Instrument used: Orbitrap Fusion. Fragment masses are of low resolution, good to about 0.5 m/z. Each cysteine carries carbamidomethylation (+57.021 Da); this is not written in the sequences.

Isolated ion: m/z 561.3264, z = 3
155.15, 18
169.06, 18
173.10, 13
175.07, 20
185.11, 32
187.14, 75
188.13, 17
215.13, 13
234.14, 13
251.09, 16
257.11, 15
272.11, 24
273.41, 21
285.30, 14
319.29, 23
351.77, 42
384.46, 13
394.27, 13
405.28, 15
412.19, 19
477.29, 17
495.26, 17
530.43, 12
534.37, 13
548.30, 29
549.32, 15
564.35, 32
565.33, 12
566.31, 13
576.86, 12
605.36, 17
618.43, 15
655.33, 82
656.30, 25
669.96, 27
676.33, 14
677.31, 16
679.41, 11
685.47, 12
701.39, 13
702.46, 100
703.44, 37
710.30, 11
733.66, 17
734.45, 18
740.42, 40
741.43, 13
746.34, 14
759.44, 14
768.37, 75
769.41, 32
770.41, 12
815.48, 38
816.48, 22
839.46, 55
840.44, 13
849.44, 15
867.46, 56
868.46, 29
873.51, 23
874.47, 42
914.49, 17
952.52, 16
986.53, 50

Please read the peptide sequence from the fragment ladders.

In neutral form, the 3+ precursor at m/z 561.3264 has a mass of 1680.957 Da.

y series (read from the C-terminus; start 19.018, water plus a proton):
y ion 155.15: +136.13 = an unresolved gap
y ion 405.28: +250.13 = maybe H + L/I, or S + Y; order not shown
y ion 534.37: +129.09 = E
y ion 605.36: +70.99 = A
y ion 702.46: +97.10 = P
y ion 815.48: +113.02 = L/I
y ion 914.49: +99.01 = V
From the last y ion up to MH+: 767.47 = an unresolved gap

b series | from N-terminus | start H+ (1.007):
b ion 394.27: +393.26 = an unresolved gap
b ion 495.26: +100.99 = T
b ion 655.33: +160.07 = C(+57.02)
b ion 768.37: +113.04 = L/I
b ion 867.46: +99.09 = V

Combined: {393.26}TCLVLPAE{250.13}{136.13}. These steps give only the mass of each gap. Any L could be I.

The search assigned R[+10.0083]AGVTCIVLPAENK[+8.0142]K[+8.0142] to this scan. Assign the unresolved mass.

393.26 Da is R[+10.0083]AGV, whose residues add up to 393.236.
250.13 Da is NK[+8.0142], whose residues add up to 250.152.
136.13 Da is K[+8.0142], whose residues add up to 136.109.
Its calculated mass is 1680.956 Da, and the precursor gives 1680.957.

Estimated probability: 99%
Annotation: 155.15 y1 | 351.77 y6²⁺ | 394.27 b4 | 405.28 y3 | 477.29 b5-H2O | 495.26 b5 | 530.43 b10-H2O²⁺ | 534.37 y4 | 605.36 y5 | 655.33 b6 | 656.30 b6+i | 702.46 y6 | 703.44 y6+i | 768.37 b7 | 769.41 b7+i | 815.48 y7 | 816.48 y7+i | 849.44 b8-H2O | 867.46 b8 | 868.46 b8+i | 914.49 y8